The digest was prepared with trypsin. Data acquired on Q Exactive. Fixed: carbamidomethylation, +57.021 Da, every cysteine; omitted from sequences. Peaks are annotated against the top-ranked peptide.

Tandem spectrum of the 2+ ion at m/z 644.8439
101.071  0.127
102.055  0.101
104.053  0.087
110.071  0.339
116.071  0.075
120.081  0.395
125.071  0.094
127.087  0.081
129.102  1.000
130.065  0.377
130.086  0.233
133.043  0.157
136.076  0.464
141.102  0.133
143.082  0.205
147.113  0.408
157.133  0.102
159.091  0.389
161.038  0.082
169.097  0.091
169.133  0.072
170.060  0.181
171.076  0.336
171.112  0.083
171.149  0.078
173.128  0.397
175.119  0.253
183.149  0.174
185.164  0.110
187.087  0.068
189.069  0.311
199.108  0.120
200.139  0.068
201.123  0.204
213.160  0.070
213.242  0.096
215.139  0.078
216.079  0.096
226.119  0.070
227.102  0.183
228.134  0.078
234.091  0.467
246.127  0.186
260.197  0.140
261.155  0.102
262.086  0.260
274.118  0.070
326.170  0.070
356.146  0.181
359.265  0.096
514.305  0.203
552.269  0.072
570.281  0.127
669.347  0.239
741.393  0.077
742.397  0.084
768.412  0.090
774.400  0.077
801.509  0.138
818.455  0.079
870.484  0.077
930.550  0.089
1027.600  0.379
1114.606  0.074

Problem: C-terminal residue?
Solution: Lysine (K).

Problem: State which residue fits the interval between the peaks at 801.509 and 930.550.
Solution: Gap: 129.041 | Match: glutamate (E) | Residue mass: 129.043

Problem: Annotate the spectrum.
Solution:
147.113 y1 +K
260.197 y2 +L
359.265 y3 +V
801.509 y7
930.550 y8 +E
1027.600 y9 +P
514.305 y9++
262.086 b2 +CT
129.102 y1-H2O
130.086 y1-NH3
133.043 a1
234.091 a2
356.146 internal PEE
669.347 internal PEETLV
102.055 immonium E

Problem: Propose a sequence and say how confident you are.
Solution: CTPEETLVVLK
Chance of being right: 0.99

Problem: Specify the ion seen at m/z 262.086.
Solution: The ion observed at m/z 262.086 is b2. It represents the first 2 residues (CT), charge 1+.